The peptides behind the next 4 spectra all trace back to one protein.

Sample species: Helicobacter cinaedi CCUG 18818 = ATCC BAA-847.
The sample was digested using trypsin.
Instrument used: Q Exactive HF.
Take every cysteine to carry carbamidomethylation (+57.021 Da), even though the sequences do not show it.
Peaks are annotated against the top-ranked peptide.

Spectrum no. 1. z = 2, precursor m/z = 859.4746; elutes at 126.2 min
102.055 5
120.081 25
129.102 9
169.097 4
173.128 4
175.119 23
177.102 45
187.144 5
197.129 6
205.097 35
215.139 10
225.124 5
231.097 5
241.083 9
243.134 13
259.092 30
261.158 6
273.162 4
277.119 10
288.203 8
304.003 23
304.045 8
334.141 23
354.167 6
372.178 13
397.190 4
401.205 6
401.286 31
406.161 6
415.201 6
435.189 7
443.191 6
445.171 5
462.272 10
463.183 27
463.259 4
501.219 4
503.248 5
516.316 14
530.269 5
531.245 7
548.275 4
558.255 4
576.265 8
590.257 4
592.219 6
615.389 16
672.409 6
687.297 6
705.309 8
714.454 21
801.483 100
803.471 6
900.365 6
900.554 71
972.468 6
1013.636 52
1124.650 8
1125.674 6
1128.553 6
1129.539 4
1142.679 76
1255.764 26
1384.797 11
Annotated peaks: 175.119 = y1 +R; 288.203 = y2 +L; 401.286 = y3 +I; 516.316 = y4 +D; 615.389 = y5 +V; 714.454 = y6 +V; 801.483 = y7 +S; 900.554 = y8 +V; 1013.636 = y9 +L; 1142.679 = y10 +E; 1255.764 = y11 +I; 1384.797 = y12 +E; 205.097 = b2 +GF; 334.141 = b3 +E; 463.183 = b4 +E; 576.265 = b5 +I; 705.309 = b6 +E; 445.171 = b4-H2O; 558.255 = b5-H2O; 687.297 = b6-H2O; 177.102 = a2; 435.189 = a4; 548.275 = a5; 215.139 = int(EI-CO); 225.124 = int(EI-H2O); 231.097 = int(EE-CO); 241.083 = int(EE-H2O); 243.134 = int(EI); 259.092 = int(EE); 277.119 = int(FE); 354.167 = int(EEI-H2O); 372.178 = int(EEI); 401.205 = int(SVVD); 406.161 = int(FEE); 501.219 = int(EEIE); 102.055 = Imm-E; 120.081 = Imm-F
Best match: GFEEIELVSVVDILR (0.99)

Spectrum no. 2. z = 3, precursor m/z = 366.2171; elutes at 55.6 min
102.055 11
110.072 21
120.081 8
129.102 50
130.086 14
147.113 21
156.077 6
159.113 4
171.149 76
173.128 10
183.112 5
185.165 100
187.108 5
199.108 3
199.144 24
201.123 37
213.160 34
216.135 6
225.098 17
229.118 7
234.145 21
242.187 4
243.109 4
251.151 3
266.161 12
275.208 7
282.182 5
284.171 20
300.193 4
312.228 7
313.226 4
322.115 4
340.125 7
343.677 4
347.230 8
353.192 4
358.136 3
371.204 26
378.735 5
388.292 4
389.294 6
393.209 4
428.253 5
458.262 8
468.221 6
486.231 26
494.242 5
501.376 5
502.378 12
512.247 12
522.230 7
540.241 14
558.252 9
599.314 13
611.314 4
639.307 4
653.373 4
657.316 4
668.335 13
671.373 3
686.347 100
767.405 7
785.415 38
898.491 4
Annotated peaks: 147.113 = y1 +K; 284.171 = y2 +H; 371.204 = y3 +S; 486.231 = y4 +D; 599.314 = y5 +L; 686.347 = y6 +S; 343.677 = y6 2+; 785.415 = y7 +V; 393.209 = y7 2+; 898.491 = y8 +L; 199.144 = b2 +VV; 312.228 = b3 +L; 129.102 = y1-H2O; 130.086 = y1-NH3; 266.161 = y2-H2O; 353.192 = y3-H2O; 468.221 = y4-H2O; 668.335 = y6-H2O; 767.405 = y7-H2O; 171.149 = a2; 159.113 = int(VS-CO); 173.128 = int(SL-CO); 183.112 = int(SL-H2O); 185.165 = int(VL-CO); 187.108 = int(VS); 201.123 = int(SL); 213.160 = int(VL); 225.098 = int(SH); 229.118 = int(LD); 282.182 = int(LVS-H2O); 300.193 = int(LVS); 322.115 = int(DSH-H2O); 340.125 = int(DSH); 110.072 = Imm-H
Best match: VVLVSLDSHK (0.99)

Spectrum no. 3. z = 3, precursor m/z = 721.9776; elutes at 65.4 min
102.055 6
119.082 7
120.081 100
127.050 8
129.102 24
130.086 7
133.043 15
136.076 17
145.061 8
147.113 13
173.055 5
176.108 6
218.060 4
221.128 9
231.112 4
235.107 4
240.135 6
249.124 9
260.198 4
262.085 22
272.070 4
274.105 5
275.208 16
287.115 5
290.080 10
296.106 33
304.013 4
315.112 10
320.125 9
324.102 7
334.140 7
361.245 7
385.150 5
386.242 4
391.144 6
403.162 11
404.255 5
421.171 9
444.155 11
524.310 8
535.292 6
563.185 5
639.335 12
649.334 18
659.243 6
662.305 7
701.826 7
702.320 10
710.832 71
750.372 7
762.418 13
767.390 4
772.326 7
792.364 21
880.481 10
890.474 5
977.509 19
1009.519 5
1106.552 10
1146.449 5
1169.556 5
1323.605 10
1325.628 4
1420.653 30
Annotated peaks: 147.113 = y1 +K; 275.208 = y2 +K; 404.255 = y3 +E; 535.292 = y4 +M; 649.334 = y5 +N; 762.418 = y6 +I; 890.474 = y7 +Q; 977.509 = y8 +S; 1106.552 = y9 +E; 1323.605 = y11 +GC; 662.305 = y11 2+; 1420.653 = y12 +P; 710.832 = y12 2+; 792.364 = y13 2+ +Y; 173.055 = b2 +GD; 320.125 = b3 +F; 421.171 = b4 +T; 129.102 = y1-H2O; 130.086 = y1-NH3; 386.242 = y3-H2O; 701.826 = y12-H2O 2+; 702.320 = y12-NH3 2+; 403.162 = b4-H2O; 145.061 = a2; 218.060 = int(GC); 221.128 = int(FT-CO); 231.112 = int(FT-H2O); 249.124 = int(FT); 262.085 = int(TC); 272.070 = int(CE-H2O); 290.080 = int(CE); 296.106 = int(CY-CO); 315.112 = int(PGC); 324.102 = int(CY); 444.155 = int(PGCE); 659.243 = int(PGCESQ); 102.055 = Imm-E; 120.081 = Imm-F; 133.043 = Imm-C(cam); 136.076 = Imm-Y
Best match: GDFTCYPGCESQINMEKK (0.99)

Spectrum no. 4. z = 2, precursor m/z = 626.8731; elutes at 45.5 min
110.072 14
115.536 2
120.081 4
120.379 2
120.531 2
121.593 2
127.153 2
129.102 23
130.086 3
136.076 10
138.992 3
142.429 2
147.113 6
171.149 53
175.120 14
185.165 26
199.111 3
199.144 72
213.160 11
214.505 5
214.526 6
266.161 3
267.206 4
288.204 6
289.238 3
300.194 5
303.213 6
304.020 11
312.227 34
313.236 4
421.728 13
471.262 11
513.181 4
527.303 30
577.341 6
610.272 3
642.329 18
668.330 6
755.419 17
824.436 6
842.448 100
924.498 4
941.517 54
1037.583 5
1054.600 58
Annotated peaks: 175.120 = y1 +R; 303.213 = y2 +K; 527.303 = y4 +SH; 642.329 = y5 +D; 755.419 = y6 +L; 842.448 = y7 +S; 421.728 = y7 2+; 941.517 = y8 +V; 471.262 = y8 2+; 1054.600 = y9 +L; 577.341 = y10 2+ +V; 199.144 = b2 +VV; 312.227 = b3 +L; 824.436 = y7-H2O; 924.498 = y8-NH3; 1037.583 = y9-NH3; 171.149 = a2; 185.165 = int(VL-CO); 213.160 = int(VL); 266.161 = int(HK); 300.194 = int(LVS); 110.072 = Imm-H
Best match: VVLVSLDSHKR (0.99)

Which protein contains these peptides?
DJ-1 family protein (HCBAA847_1032, A0AAI8MM67).

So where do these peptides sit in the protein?
GFEEIELVSVVDILR (11-25), VVLVSLDSHK (31-40), VVLVSLDSHKR (31-41), GDFTCYPGCESQINMEKK (117-134).

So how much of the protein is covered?
Coverage: 44 of 193 residues, 23%.